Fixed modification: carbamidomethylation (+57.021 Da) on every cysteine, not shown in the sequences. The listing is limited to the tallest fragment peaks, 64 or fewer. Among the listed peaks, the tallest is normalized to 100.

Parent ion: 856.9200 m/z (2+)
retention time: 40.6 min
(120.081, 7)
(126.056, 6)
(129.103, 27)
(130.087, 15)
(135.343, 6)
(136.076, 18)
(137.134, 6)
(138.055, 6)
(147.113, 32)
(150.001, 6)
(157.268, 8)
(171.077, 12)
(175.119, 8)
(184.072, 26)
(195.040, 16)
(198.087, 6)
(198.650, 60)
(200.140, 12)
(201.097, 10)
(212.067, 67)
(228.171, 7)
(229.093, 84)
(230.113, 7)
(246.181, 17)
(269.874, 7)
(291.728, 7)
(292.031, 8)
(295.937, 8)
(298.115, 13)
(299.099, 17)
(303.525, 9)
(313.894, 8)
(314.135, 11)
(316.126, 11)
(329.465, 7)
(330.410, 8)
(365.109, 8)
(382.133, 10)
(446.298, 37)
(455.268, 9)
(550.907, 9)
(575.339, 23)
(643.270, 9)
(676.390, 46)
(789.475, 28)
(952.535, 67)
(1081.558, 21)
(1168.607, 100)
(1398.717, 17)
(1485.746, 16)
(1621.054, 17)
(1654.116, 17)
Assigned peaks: 1168.61 [y10], 229.09 [b2], 952.54 [y8], 212.07 [b2-NH3], 676.39 [y6], 446.30 [y4], 147.11 [y1], 789.48 [y7], 129.10 [y1-H2O], 575.34 [y5], 136.08 [imm. Y], 246.18 [y2], 299.10 [b3-NH3], 130.09 [y1-NH3], 298.12 [b3-H2O], 316.13 [b3], 201.10 [a2], 230.11 [TQ internal], 228.17 [y2-H2O]
Assignment: NNSTQSEYITETVVK (prob. 99%)
Calculated mass: 1711.8265 Da
Share of listed intensity explained: 61%
Protein match: SH3_10 domain-containing protein (A0A5K4F489)
Species: Schistosoma mansoni
Observed mass: 1711.825 Da
Residues whose order the peaks leave open: T4-Q5, S6-E7, T12-V13

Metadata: This one is from Schistosoma mansoni. Conditions of this sample: material: esophageal fragment; time: adult, 45 days after mouse infection. The protein sample was treated with trypsin for digestion.